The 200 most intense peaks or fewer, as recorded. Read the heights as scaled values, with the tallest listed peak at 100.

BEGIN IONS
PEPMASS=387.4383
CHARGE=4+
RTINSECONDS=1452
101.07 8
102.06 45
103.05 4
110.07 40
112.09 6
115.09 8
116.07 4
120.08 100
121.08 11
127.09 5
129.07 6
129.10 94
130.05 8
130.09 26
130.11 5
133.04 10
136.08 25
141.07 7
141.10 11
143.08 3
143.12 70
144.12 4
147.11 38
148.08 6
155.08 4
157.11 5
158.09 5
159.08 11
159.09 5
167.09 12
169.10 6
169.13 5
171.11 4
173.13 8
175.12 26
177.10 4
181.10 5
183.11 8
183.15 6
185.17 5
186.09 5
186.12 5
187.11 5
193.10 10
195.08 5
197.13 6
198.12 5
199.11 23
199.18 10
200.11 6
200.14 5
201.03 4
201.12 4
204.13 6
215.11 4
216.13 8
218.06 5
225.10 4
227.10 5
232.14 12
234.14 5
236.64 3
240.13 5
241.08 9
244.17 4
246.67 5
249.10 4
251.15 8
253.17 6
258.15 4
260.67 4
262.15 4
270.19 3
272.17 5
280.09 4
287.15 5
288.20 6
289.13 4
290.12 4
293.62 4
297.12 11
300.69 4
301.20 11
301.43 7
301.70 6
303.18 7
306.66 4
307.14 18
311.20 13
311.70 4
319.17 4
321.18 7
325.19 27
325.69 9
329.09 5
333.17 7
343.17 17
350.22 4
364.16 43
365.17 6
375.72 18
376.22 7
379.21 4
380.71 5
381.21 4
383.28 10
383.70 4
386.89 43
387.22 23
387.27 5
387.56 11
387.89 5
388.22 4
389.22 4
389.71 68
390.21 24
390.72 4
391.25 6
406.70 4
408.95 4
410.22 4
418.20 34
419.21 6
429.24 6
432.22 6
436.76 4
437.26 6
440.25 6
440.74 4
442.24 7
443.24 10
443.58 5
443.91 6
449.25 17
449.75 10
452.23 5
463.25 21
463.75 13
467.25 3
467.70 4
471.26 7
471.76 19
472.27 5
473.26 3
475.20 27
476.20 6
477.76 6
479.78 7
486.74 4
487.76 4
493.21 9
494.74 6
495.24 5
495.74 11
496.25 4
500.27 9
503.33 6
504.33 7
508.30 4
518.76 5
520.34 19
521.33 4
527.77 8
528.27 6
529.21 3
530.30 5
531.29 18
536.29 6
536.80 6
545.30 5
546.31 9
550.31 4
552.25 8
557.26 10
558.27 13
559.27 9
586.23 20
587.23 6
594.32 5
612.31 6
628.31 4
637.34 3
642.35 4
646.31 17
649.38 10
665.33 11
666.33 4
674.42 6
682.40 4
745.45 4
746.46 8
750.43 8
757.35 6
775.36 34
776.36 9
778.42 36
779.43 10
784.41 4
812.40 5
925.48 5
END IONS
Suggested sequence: ILRHEEFEEGC[Carbamidomethyl]K
Confidence in the match: 99%
PTMs: carbamidomethylation on C11; Precursor error: -0.3 ppm; Backbone bonds with an ion: 9 of 11; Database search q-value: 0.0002; Precursor neutral mass: 1545.724 Da; Residues whose order the peaks leave open: I1-R3
Interpreted peaks:
y1: 147.11
y2: 307.14
y3: 364.16
y4: 493.21
b3: 383.28
b4: 520.34
b4 2+: 260.67
b5: 649.38
b5 2+: 325.19
b6: 778.42
b6 2+: 389.71
b7: 925.48
b7 2+: 463.25
b8 2+: 527.77
y1-H2O: 129.10
y1-NH3: 130.09
y2-H2O: 289.13
y2-NH3: 290.12
y4-H2O: 475.20
b6-H2O 2+: 380.71
b8-H2O 2+: 518.76
a2: 199.18
a6: 750.43
internal LRHE: 536.29
internal RHEE: 552.25
immonium E: 102.06
immonium H: 110.07
immonium R-NH3: 112.09
immonium F: 120.08
immonium C(cam): 133.04
immonium F M+1: 121.08
y1-H2O M+1: 130.11
b5 2+ M+1: 325.69
y3 M+1: 365.17
b6-H2O 2+ M+1: 381.21
b7 2+ M+1: 463.75
y4-H2O M+1: 476.20
b8 2+ M+1: 528.27
b6 M+1: 779.43

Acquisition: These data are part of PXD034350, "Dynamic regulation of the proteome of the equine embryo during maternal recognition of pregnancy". Material from Equus caballus was analysed. Digestion protease: trypsin. For these measurements the instrument was Q Exactive HF and fragmentation was done by HCD.